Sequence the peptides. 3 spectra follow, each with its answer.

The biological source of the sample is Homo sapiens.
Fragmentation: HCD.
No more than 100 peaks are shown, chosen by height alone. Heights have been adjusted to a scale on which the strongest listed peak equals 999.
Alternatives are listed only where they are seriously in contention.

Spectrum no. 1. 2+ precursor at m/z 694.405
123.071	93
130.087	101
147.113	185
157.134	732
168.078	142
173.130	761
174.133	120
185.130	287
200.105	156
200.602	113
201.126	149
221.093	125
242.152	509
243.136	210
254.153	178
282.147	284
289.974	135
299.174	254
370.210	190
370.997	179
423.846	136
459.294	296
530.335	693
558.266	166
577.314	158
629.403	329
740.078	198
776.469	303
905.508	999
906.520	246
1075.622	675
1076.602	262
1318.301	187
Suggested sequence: ALQGIEFVAAQLK, 99%
Backbone bonds with an ion: 9 of 12
Residues whose order the peaks leave open: A1-L2, A10-L12
Peak labels: 130.087 [y1-NH3], 147.113 [y1], 157.134 [a2], 185.130 [b2], 200.105 [AQ internal], 242.152 [LQ internal], 243.136 [IE internal], 299.174 [LQG internal], 370.210 [b4], 459.294 [y4], 530.335 [y5], 629.403 [y6], 776.469 [y7], 905.508 [y8], 1075.622 [y10]

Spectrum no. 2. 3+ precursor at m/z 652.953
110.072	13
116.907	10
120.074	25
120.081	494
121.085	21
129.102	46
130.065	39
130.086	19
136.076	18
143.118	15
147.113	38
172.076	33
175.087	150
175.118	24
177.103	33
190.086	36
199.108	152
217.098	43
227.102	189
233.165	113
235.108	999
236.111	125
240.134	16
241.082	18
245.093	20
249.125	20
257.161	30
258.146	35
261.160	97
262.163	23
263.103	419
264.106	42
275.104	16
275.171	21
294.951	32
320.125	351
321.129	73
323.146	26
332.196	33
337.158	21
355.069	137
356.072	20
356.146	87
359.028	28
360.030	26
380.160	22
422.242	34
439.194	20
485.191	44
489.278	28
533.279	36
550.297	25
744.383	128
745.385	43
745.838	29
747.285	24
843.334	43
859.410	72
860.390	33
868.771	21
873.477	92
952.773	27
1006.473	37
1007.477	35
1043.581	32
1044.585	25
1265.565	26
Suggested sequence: DFGFPEEEFDGHQFQK, 99%
Backbone bonds with an ion: 10 of 15
Residues whose order the peaks leave open: D1-F2, P5-E8, G11-H12
Peak labels: 110.072 [imm H], 120.081 [imm F], 121.085 [imm F iso1], 129.102 [y1-H2O], 130.086 [y1-NH3], 147.113 [y1], 199.108 [PE-CO internal], 227.102 [PE internal], 235.108 [a2], 236.111 [a2 iso1], 245.093 [b2-H2O], 257.161 [y2-H2O], 258.146 [y2-NH3], 263.103 [b2], 264.106 [b2 iso1], 275.171 [y2], 320.125 [b3], 321.129 [b3 iso1], 323.146 [GHQ internal], 356.146 [PEE internal], 422.242 [y3], 485.191 [PEEE internal], 533.279 [y4-NH3], 550.297 [y4], 744.383 [y6], 745.385 [y6 iso1], 745.838 [y12++], 747.285 [PEEEFD internal], 859.410 [y7], 1006.473 [y8], 1007.477 [y8 iso1]

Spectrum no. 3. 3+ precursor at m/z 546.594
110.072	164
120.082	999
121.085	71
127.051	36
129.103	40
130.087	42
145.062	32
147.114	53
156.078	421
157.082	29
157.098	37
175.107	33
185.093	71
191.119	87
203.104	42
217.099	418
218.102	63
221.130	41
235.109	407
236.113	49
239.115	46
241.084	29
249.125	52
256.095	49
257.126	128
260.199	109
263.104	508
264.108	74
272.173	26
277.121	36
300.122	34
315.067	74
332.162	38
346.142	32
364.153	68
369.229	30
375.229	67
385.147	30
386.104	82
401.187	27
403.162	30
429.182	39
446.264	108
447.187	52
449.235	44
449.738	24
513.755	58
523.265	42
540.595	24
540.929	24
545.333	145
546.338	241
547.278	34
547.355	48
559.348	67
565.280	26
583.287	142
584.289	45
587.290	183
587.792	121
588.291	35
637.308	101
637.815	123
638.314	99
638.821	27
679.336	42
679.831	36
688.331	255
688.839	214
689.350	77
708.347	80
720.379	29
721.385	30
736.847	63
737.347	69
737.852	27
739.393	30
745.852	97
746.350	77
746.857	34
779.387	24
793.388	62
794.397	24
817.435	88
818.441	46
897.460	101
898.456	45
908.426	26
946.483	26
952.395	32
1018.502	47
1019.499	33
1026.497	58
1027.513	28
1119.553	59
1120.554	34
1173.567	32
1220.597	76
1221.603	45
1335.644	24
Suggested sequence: FDTTFESARPTQTH, 99%
Backbone bonds with an ion: 10 of 13
Residues whose order the peaks leave open: S7-A8, P10-Q12
Peak labels: 110.072 [imm H], 120.082 [imm F], 121.085 [imm F iso1], 156.078 [y1], 157.082 [y1 iso1], 175.107 [TT-CO internal], 185.093 [TT-H2O internal], 203.104 [TT internal], 221.130 [TF-CO internal], 235.109 [a2], 236.113 [a2 iso1], 239.115 [y2-H2O], 249.125 [TF internal], 257.126 [y2], 263.104 [b2], 264.108 [b2 iso1], 277.121 [FE internal], 346.142 [b3-H2O], 364.153 [b3], 447.187 [b4-H2O], 449.235 [y8++], 449.738 [y8++ iso1], 513.755 [y9++], 540.595 [precursor-H2O+++], 540.929 [precursor-H2O+++ iso1], 565.280 [y5-H2O], 583.287 [y5], 584.289 [y5 iso1], 587.290 [y10++], 587.792 [y10++ iso1], 588.291 [y10++ iso2], 637.815 [y11++], 638.314 [y11++ iso1], 638.821 [y11++ iso2], 679.336 [y12-H2O++], 679.831 [y12-H2O++ iso1], 721.385 [y6-H2O], 736.847 [y13-H2O++], 737.347 [y13-H2O++ iso1], 737.852 [y13-H2O++ iso2], 739.393 [y6], 745.852 [y13++], 746.350 [y13++ iso1], 746.857 [y13++ iso2], 897.460 [y8], 898.456 [y8 iso1], 1026.497 [y9], 1173.567 [y10]